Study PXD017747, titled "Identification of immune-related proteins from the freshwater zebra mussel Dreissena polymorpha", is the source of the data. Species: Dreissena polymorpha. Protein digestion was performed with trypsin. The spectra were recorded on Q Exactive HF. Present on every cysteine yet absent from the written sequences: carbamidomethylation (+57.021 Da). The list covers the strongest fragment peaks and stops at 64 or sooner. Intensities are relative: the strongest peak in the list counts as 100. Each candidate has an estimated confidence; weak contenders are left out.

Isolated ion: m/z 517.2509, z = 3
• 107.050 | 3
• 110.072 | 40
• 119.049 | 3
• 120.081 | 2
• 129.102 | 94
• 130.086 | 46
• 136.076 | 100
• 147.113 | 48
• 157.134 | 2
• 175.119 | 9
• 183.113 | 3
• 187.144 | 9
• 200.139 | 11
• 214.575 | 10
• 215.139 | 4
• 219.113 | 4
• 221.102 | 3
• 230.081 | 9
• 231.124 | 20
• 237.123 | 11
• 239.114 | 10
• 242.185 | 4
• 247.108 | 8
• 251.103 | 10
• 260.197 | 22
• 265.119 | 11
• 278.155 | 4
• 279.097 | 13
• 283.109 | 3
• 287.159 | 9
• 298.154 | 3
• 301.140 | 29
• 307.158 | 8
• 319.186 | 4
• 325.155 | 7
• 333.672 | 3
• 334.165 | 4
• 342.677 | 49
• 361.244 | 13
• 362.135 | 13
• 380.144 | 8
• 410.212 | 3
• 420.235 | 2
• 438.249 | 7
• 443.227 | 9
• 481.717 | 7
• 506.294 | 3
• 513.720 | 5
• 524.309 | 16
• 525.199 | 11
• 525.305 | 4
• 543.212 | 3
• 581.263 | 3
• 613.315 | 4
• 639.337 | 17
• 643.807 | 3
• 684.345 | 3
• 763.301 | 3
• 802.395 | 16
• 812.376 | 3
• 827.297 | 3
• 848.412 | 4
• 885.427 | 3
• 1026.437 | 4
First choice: AKHTYM[+15.9949]YDYTIK [very high]
Share of listed intensity explained: 70% | Cleavages seen: 8 of 11 | Protein's organism: Dreissena polymorpha | Neutral mass: 1548.731 Da | Residues whose order the peaks leave open: A1-K2, H3-T4, Y5-M6
Annotated peaks: 136.08 -> immonium Y | 129.10 -> y1-H2O | 147.11 -> y1 | 130.09 -> y1-NH3 | 110.07 -> immonium H | 260.20 -> y2 | 639.34 -> y5 | 524.31 -> y4 | 802.40 -> y6 | 361.24 -> y3 | 279.10 -> int YD | 362.14 -> int DYT-H2O | 237.12 -> int TY-CO | 265.12 -> int TY | 200.14 -> b2 | 239.11 -> int HT | 251.10 -> int YD-CO | 187.14 -> int TI-CO | 380.14 -> int DYT | 247.11 -> int TY-H2O | 438.25 -> b4 | 513.72 -> b8++ | 242.19 -> y2-H2O | 319.19 -> b3-H2O | 215.14 -> int TI | 1026.44 -> b8 | 684.35 -> b6-CH4SO | 183.11 -> b2-NH3 | 506.29 -> y4-H2O | 543.21 -> int YDYT | 221.10 -> int HT-H2O | 420.24 -> b4-H2O